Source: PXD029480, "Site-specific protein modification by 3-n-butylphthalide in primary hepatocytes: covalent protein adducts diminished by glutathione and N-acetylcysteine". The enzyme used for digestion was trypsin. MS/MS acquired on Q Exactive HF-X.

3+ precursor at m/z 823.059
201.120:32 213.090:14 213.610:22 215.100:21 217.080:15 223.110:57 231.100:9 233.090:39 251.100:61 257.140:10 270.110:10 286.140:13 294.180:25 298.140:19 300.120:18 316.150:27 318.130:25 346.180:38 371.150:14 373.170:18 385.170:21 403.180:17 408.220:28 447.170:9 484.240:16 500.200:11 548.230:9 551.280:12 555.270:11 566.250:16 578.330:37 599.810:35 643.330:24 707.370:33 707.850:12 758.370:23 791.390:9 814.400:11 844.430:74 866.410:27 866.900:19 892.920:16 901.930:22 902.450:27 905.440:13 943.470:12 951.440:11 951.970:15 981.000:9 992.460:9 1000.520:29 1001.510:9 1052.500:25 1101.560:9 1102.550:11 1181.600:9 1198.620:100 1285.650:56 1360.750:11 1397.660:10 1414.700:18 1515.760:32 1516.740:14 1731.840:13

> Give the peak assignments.
y2+ +FK	294.180
y3+ +N	408.220
y5+ +GI	578.330
y6+ +E	707.370
y7+ +H	844.430
y9+ +GV	1000.520
y10+ +T	1101.560
y10++	551.280
y11+ +P	1198.620
y11++	599.810
y12+ +S	1285.650
y12++	643.330
y13+ +E	1414.700
y13++	707.850
y14+ +T	1515.760
y14++	758.370
y16+ +SE	1731.840
y16++	866.410
y17++ +A	901.930
y20++ +SDV	1052.500
b2+ +YS	251.100
b5+ +LSD	566.250
y11-NH3+	1181.600
y13-NH3+	1397.660
y17-H2O++	892.920
b2-H2O+	233.090
b3-H2O+	346.180
b5-H2O+	548.230
a2+	223.110
internal DV	215.100
internal SE	217.080
internal DVA	286.140
internal LSD-H2O	298.140
internal SET-H2O	300.120
internal LSD	316.150
internal SET	318.130
internal SDVA	373.170
internal SLSD	403.180
internal SETE	447.170

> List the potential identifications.
YSLSDVASETESPTGVHEGINFK - almost certain

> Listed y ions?
y2, y3, y5, y6, y7, y9, y10, y11, y12, y13, y14, y16, y17 and y20.

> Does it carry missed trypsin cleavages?
There are none.